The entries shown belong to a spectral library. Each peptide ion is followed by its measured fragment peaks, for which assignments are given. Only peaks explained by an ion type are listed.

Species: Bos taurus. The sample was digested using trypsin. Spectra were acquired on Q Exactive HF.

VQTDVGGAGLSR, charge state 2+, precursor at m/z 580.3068
1) 86.097 <91> "imm. L/I"
2) 175.117 <29> "y1"
3) 211.107 <32> "b2-NH3"
4) 228.134 <100> "b2"
5) 262.148 <19> "y2"
6) 432.251 <23> "y4"
7) 617.337 <100> "y7"
8) 716.403 <33> "y8"
9) 831.435 <23> "y9"
10) 932.475 <96> "y10"
Estimated confidence: 99%

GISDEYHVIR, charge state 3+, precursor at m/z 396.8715
1) 84.044 <4> "imm. E-H2O"
2) 86.097 <69> "imm. L/I"
3) 88.040 <2> "imm. D"
4) 102.055 <9> "imm. E"
5) 110.071 <18> "imm. H"
6) 112.087 <2> "imm. R-NH3"
7) 136.075 <10> "imm. Y"
8) 143.118 <100> "a2"
9) 158.092 <2> "y1-NH3"
10) 171.112 <15> "b2"
11) 175.071 <6> "SD-CO internal"
12) 175.119 <20> "y1"
13) 201.124 <2> "IS internal"
14) 203.066 <22> "SD internal"
15) 245.074 <2> "DE internal"
16) 262.668 <14> "y4²⁺"
17) 265.117 <2> "EY-CO internal"
18) 288.203 <15> "y2"
19) 293.115 <2> "EY internal"
20) 301.128 <4> "YH internal"
21) 332.107 <11> "SDE internal"
22) 344.199 <11> "y5²⁺"
23) 387.271 <23> "y3"
24) 390.869 <2> "parent-H2O³⁺"
25) 399.716 <12> "y6-H2O²⁺"
26) 408.721 <5> "y6²⁺"
27) 466.236 <8> "y7²⁺"
28) 500.743 <5> "y8-H2O²⁺"
29) 509.750 <35> "y8²⁺"
30) 524.330 <27> "y4"
31) 687.390 <15> "y5"
32) 816.433 <9> "y6"
Estimated confidence: 99%

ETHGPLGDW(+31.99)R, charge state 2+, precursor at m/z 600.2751
1) 84.044 <18> "imm. E-H2O"
2) 86.096 <87> "imm. L/I"
3) 102.055 <20> "a1"
4) 110.071 <100> "imm. H"
5) 175.118 <35> "y1"
6) 195.087 <27> "HG internal"
7) 213.087 <21> "b2-H2O"
8) 350.144 <23> "b3-H2O"
9) 368.155 <22> "b3"
10) 393.186 <54> "y2"
11) 407.164 <12> "b4-H2O"
12) 425.172 <13> "b4"
13) 485.226 <72> "y8²⁺"
14) 565.228 <17> "y4"
15) 591.265 <49> "parent-H2O²⁺"
16) 775.373 <73> "y6"
17) 807.348 <12> "b8"
18) 832.388 <100> "y7"
Estimated confidence: 90%

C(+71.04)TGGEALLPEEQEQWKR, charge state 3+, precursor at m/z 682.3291
1) 147.058 <15> "a1"
2) 175.119 <20> "y1"
3) 244.092 <7> "GGE internal"
4) 248.106 <19> "a2"
5) 258.110 <5> "GEA internal"
6) 276.101 <9> "b2"
7) 315.128 <8> "GGEA internal"
8) 371.193 <6> "GEAL internal"
9) 590.227 <7> "b6"
10) 615.297 <60> "y9²⁺"
11) 617.352 <8> "y4"
12) 671.842 <9> "y10²⁺"
13) 746.382 <8> "y5"
14) 763.895 <8> "y12²⁺"
15) 874.449 <14> "y6"
16) 885.437 <15> "y15²⁺"
17) 1003.498 <10> "y7"
18) 1229.592 <100> "y9"
19) 1342.658 <15> "y10"
Estimated confidence: 99%

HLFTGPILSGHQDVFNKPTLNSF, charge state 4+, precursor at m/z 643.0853
1) 181.097 <13> "PT-H2O internal"
2) 183.149 <18> "PI-CO internal"
3) 199.107 <11> "PT internal"
4) 199.181 <43> "IL-CO internal"
5) 201.123 <11> "LS internal"
6) 202.082 <8> "NS internal"
7) 211.144 <8> "PI internal"
8) 223.155 <55> "a2"
9) 227.176 <15> "IL internal"
10) 235.108 <11> "y2-H2O"
11) 251.150 <100> "b2"
12) 253.118 <46> "y2"
13) 327.173 <19> "b6²⁺"
14) 349.150 <10> "y3-H2O"
15) 380.208 <23> "b3-H2O"
16) 398.219 <14> "b3"
17) 426.234 <13> "PTLN internal"
18) 481.254 <11> "b4-H2O"
19) 538.275 <14> "b5-H2O"
20) 556.288 <97> "b5"
21) 660.328 <7> "y6-H2O"
22) 661.321 <22> "y6-NH3"
23) 678.348 <13> "y6"
24) 702.356 <56> "b13²⁺"
25) 751.890 <27> "b14²⁺"
26) 752.392 <29> "b14²⁺ iso1"
27) 766.424 <44> "b7"
28) 789.412 <7> "y7-NH3"
29) 825.433 <14> "b15²⁺"
30) 879.502 <11> "b8"
31) 882.446 <27> "b16²⁺"
32) 893.942 <10> "y16-NH3²⁺"
33) 903.465 <13> "y8-NH3"
34) 950.487 <9> "y17-NH3²⁺"
35) 1023.564 <8> "b10"
36) 1050.525 <8> "y9-NH3"
37) 1067.544 <8> "y9"
Estimated confidence: 99%